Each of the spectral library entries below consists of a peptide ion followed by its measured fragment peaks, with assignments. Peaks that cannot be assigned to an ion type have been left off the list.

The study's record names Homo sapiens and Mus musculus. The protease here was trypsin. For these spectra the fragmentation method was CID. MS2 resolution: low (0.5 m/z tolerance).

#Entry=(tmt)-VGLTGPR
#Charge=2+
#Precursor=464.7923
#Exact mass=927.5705
mass & norm. int. & annotation \\
158.0 & 0.09 & y1-NH3 \\
255.1 & 0.15 & y2-NH3 \\
301.3 & 0.17 & a1 \\
329.2 & 0.22 & y3 or b1 \\
386.3 & 0.11 & b2 \\
455.8 & 0.61 & p-H2O++ \\
471.4 & 0.05 & a3 \\
499.3 & 0.35 & b3 \\
543.2 & 0.05 & y5 \\
600.4 & 1.00 & y6 \\
601.4 & 0.08 & y6 isotope \\
657.4 & 0.55 & b5 \\
658.5 & 0.05 & b5 isotope \\
754.3 & 0.12 & b6 \\
END
Probability correct: 98%